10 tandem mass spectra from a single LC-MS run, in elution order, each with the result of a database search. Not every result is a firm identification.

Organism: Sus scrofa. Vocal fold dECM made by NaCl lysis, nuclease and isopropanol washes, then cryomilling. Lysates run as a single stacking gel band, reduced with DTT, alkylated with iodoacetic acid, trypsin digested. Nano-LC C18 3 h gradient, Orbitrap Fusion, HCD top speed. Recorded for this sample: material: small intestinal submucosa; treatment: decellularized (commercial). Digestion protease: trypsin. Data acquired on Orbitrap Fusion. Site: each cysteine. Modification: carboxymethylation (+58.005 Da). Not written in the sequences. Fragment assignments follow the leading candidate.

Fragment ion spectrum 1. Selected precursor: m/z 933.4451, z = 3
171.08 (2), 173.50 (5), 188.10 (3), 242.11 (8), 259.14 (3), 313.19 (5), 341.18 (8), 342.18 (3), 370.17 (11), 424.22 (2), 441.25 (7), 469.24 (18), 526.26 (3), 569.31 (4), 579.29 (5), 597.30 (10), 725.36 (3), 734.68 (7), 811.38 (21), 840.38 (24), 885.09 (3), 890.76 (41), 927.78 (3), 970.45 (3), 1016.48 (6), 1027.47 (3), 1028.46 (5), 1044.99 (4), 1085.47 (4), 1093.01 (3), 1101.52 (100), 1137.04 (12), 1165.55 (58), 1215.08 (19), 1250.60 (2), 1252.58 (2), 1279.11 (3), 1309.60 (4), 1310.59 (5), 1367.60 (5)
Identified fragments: y25++ 1101.52; y27++ 1165.55; y31+++ 890.76; y18++ 811.38; y28++ 1215.08; b6 469.24; y26++ 1137.04; b5 370.17; b8 597.30; int P[+15.9949]GAV 341.18; b3 242.11; a6 441.25; y23++ 1016.48; b8-H2O 579.29; y24++ 1044.99; a8 569.31; y30++ 1279.11; y25-NH3++ 1093.01; b7 526.26; y16++ 725.36; a5 342.18; y29++ 1250.60; int P[+15.9949]G 171.08
Possible identities: {"GAP[+15.9949]GAVGAP[+15.9949]GPAGANGDRGEAGP[+15.9949]AGP[+15.9949]AGPAGPR": "speculative", "GAP[+15.9949]GAVGAP[+15.9949]GPAGANGDRGEAGP[+15.9949]AGPAGP[+15.9949]AGPR": "speculative", "GAP[+15.9949]GAVGAP[+15.9949]GPAGANGDRGEAGP[+15.9949]AGPAGPAGP[+15.9949]R": "speculative", "GAP[+15.9949]GAVGAP[+15.9949]GPAGANGDRGEAGPAGP[+15.9949]AGP[+15.9949]AGPR": "speculative"}
Localization is not certain.

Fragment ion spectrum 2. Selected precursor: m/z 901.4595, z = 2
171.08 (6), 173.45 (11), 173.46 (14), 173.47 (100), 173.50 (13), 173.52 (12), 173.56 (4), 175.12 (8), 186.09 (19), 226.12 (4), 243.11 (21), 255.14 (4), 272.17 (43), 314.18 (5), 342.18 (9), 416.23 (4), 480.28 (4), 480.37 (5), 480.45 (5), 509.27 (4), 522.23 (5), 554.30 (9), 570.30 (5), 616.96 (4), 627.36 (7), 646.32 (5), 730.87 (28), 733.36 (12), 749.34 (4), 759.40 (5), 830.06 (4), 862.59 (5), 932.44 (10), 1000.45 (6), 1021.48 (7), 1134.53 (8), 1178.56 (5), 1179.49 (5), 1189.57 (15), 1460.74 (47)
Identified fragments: y13 1460.74; y2 272.17; y13++ 730.87; b3 243.11; b2 186.09; b4 342.18; y1 175.12; a4 314.18; y6 646.32; y7 759.40; y2-NH3 255.14
Possible identities: {"NAGVP[+15.9949]QTLM[+15.9949]VITSADPR": "speculative"}

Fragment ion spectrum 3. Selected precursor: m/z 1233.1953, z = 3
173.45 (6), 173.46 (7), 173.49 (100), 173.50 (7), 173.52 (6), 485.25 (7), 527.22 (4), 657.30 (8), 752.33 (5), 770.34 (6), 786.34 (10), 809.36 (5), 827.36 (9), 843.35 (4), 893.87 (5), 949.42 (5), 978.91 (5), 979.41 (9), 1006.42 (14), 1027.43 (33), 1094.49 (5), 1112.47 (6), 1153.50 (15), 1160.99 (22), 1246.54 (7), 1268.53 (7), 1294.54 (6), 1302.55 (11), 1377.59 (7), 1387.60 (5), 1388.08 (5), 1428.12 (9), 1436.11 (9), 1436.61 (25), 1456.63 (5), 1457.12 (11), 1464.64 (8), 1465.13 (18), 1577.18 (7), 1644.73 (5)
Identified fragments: y19++ 1027.43; y28++ isotope 1436.61; y22++ 1160.99; y29++ isotope 1465.13; y9 1153.50; y8 1006.42; y25++ 1302.55; y6 786.34; y28++ 1436.11; y18++ isotope 979.41; b10 827.36; y5 657.30; y29++ 1464.64; y32++ 1577.18; y10 1268.53; y3 485.25; b16 1377.59; y21++ 1112.47; b9 770.34; y27++ 1387.60; y16++ 893.87; b10-H2O 809.36; b9-H2O 752.33; b19 1644.73; b13 1094.49; y18++ 978.91; b6-H2O 527.22
Possible identities: {"GSQGSQGPAGPP[+15.9949]GP[+15.9949]P[+15.9949]GPP[+15.9949]GPP[+15.9949]GPSGGGYDFGYEGDFYR": "speculative"}

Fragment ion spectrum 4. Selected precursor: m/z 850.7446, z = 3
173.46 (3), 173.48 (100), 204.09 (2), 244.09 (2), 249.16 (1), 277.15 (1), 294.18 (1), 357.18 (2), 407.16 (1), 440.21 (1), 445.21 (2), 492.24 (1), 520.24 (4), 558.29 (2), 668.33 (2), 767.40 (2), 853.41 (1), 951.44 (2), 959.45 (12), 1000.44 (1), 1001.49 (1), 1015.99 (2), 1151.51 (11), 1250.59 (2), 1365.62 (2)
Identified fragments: y16++ 959.45; y9 1151.51; b4 520.24; int PDINLD 668.33; y11 1365.62; y10 1250.59; int NEI 357.18; y17++ 1015.99; y14++ 853.41; int YNE 407.16; a2 249.16; a4 492.24; int PDIN 440.21; b2 277.15
Possible identities: {"IYNEIPDINLDVPHSYSM[+31.9898]LER": "speculative"}

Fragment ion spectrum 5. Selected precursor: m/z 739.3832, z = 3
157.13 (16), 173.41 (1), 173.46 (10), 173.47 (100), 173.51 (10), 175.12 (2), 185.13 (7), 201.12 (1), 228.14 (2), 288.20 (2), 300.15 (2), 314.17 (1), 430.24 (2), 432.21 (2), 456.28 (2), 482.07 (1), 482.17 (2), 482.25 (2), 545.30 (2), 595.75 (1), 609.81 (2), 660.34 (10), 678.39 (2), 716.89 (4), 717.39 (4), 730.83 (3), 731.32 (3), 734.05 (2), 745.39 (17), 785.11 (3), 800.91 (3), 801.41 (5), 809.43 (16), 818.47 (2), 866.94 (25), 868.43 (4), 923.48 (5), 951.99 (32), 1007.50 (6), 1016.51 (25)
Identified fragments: y17++ 951.99; y18++ 1016.51; y15++ 866.94; y13++ 745.39; a2 157.13; y14++ 809.43; y11++ 660.34; b2 185.13; y18-H2O++ 1007.50; y16++ 923.48; y14-NH3++ isotope 801.41; y12++ isotope 717.39; y12++ 716.89; y14-NH3++ 800.91; y1 175.12; y9++ 545.30; int LEG 300.15; y4 430.24; y7++ 432.21; b3 314.17
Possible identities: {"ALEGLDQGITEILM[+31.9898]NRPSAR": "good"}

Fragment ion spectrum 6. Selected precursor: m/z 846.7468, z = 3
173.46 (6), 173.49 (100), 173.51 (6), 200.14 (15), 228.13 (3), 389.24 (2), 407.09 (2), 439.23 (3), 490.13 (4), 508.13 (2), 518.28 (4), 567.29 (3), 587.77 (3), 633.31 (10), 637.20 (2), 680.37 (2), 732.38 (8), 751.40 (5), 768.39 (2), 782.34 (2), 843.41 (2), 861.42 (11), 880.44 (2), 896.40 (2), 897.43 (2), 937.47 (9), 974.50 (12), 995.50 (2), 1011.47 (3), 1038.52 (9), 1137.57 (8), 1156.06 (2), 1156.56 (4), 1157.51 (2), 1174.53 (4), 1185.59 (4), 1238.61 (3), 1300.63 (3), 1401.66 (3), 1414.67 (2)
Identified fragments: a2 200.14; y8 974.50; y7 861.42; y5 633.31; y9 1137.57; y6 732.38; y19++ isotope 1156.56; y4 518.28; y10 1300.63; b2 228.13; b11 1238.61; b12 1401.66; b7 768.39; y3 389.24; y11 1414.67; y7-H2O 843.41; y19++ 1156.06
Possible identities: {"NIPTVNENLENYYLEVN[+0.9840]ELEK": "firm"}

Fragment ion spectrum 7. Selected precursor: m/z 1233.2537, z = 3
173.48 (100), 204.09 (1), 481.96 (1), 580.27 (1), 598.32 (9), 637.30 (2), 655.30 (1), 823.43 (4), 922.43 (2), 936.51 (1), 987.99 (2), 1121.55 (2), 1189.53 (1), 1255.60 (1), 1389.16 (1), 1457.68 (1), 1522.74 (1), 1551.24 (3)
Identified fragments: y5 598.32; y7 823.43; y18++ 987.99; y21++ 1121.55; b8-H2O 637.30; b11 922.43; b14 1189.53; b7-H2O 580.27; y8 936.51; b8 655.30
Possible identities: {"TGDAGPVGPP[+15.9949]GP[+15.9949]PGP[+15.9949]PGPP[+15.9949]GPPSGGFDFSFLPQPPQEK": "speculative", "TGDAGPVGP[+15.9949]PGPP[+15.9949]GP[+15.9949]PGPP[+15.9949]GPPSGGFDFSFLPQPPQEK": "speculative", "TGDAGPVGP[+15.9949]PGP[+15.9949]PGPP[+15.9949]GPP[+15.9949]GPPSGGFDFSFLPQPPQEK": "speculative"}
Localization is not certain.

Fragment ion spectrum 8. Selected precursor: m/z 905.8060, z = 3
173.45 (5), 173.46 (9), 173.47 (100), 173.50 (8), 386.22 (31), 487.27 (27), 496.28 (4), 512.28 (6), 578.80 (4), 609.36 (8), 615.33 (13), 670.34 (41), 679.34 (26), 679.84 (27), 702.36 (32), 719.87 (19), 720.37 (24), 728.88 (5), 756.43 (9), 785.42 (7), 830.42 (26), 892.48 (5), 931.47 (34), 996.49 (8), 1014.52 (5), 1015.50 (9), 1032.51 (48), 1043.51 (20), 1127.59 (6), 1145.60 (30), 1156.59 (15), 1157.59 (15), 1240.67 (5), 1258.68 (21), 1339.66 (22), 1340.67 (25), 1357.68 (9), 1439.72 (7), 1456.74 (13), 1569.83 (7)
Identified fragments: y9 1032.51; y8 931.47; y6 702.36; y3 386.22; y10 1145.60; y4 487.27; y7 830.42; b13-H2O isotope 1340.67; b13-H2O 1339.66; y11 1258.68; b10 1043.51; b11 isotope 1157.59; b11 1156.59; b14 1456.74; y5 615.33; b7 756.43; y9-NH3 1015.50; b13 1357.68; b6 609.36; b15 1569.83; b14-NH3 1439.72; y10-H2O 1127.59; y11-H2O 1240.67; b5 496.28
Possible identities: {"IPSPTLFGDDINSVLLTTQSQTPNR picked at isotope +1": "firm"}

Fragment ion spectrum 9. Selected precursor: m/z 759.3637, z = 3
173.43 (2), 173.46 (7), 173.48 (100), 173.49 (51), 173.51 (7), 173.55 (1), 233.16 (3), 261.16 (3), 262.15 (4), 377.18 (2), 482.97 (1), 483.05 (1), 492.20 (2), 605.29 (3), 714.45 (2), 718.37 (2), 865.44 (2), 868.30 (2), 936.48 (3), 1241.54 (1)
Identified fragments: y2 262.15; y8 936.48; b2 261.16; y5 605.29; a2 233.16; y7 865.44; y6 718.37; y3 377.18; y4 492.20; b10 1241.54
Possible identities: {"IFLPEDTYM[+15.9949]DVAFLLDN[+0.9840]SR": "tentative", "IFLP[+15.9949]EDTYMDVAFLLDN[+0.9840]SR": "speculative"}
Localization is not certain.

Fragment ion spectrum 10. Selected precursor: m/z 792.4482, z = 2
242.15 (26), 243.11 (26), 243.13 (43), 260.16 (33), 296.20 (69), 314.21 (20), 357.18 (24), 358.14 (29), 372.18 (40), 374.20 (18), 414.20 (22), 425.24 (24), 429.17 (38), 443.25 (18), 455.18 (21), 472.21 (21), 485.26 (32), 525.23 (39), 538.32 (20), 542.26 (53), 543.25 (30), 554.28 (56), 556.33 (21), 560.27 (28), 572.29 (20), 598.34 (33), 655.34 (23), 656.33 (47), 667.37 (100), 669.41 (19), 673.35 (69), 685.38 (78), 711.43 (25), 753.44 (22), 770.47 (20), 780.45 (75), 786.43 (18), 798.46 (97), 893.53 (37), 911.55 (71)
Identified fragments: b6-H2O 667.37; b7 798.46; b6 685.38; b7-H2O 780.45; b8 911.55; y6 673.35; b3-H2O 296.20; y5-H2O 542.26; y6-NH3 656.33; y2-NH3 243.13; int LEE 372.18; int ADNQ 429.17; b8-H2O 893.53; y2 260.16; int LLEE 485.26; int DNQ 358.14; y5 560.27; int NQ 243.11; y2-H2O 242.15; y3-NH3 357.18; y6-H2O 655.34; int LADN 414.20; y4-NH3 472.21; b5 556.33; b3 314.21; b5-H2O 538.32; a7 770.47; int SLLE 443.25; y3 374.20; y7 786.43
Possible identities: {"LSLLEELILADNQL": "firm"}